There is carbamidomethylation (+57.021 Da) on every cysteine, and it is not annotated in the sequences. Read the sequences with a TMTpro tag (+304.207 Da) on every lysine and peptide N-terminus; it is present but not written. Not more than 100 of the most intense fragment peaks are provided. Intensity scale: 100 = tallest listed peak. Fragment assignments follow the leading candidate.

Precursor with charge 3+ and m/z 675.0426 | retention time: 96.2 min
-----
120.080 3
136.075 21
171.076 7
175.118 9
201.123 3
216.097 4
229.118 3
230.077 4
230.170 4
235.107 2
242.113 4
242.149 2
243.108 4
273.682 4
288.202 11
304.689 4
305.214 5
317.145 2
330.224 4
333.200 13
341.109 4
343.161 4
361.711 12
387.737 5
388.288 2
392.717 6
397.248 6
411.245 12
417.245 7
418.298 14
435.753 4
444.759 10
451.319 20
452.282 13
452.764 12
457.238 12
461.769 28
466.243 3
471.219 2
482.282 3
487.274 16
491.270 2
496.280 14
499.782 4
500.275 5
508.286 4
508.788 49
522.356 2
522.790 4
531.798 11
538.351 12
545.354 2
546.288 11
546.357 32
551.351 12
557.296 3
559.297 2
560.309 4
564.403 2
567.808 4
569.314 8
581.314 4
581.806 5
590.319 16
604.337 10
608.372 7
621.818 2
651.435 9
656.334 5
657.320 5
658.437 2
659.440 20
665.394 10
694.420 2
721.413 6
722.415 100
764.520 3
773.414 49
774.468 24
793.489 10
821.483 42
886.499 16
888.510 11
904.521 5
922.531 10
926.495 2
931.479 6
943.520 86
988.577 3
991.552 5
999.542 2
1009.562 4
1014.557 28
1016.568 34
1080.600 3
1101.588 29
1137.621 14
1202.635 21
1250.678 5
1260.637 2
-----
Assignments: y1 +R (175.118), y2 +I (288.202), y3 +E (417.245), y4 +E (546.288), y6 +VQ (773.414), y7 +L (886.499), y8 +G (943.520), y9 +A (1014.557), y10 +S (1101.588), y11 +T (1202.635), b1 +F (452.282), b2 +V (551.351), b3 +G (608.372), b4 +G (665.394), b5 +G (722.415), b6 +V (821.483), b7 +T (922.531), b8 +S (1009.562), b9 +A (1080.600), b10 +G (1137.621), y5-H2O (656.334), y5-NH3 (657.320), y8-NH3 (926.495), b7-H2O (904.521), b8-H2O (991.552), a5 (694.420), a6 (793.489), int(VT) (201.123), int(SAG) (216.097), int(AGL) (242.149), int(TSAG) (317.145), imm. F (120.080), intact tag (305.214)
Putative peptide: FVGGGVTSAGLVQEEIR [firm]
PTMs: only the fixed ones
Elemental formula: C83[13C]7H148N22[15N]2O28
Monoisotopic mass: 2022.1070 Da
Error: -0.5 ppm
Backbone bonds with an ion: 15 of 16
Protein: Poly(ADP-ribose) glycohydrolase (PARG, Q86W56)
Location: 742-758
Protein's organism: Homo sapiens
Measured neutral mass: 2022.106 Da

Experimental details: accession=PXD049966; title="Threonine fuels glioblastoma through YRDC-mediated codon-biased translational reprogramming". The sample was taken from Homo sapiens. The study asks how threonine and the tRNA t6A-modifying enzyme YRDC support elevated translation in glioblastoma stem cells. Proteomes of patient-derived glioblastoma stem cells grown in control or threonine-altered medium were compared using multiplexed TMTpro labelling. Recorded for this sample: strain: GSC456; material: glioblastoma stem cells; health: glioblastoma; fraction: 04. The peptides come from proteins digested with trypsin. The measurements used Orbitrap Fusion Lumos as the mass spectrometer and HCD for fragmentation.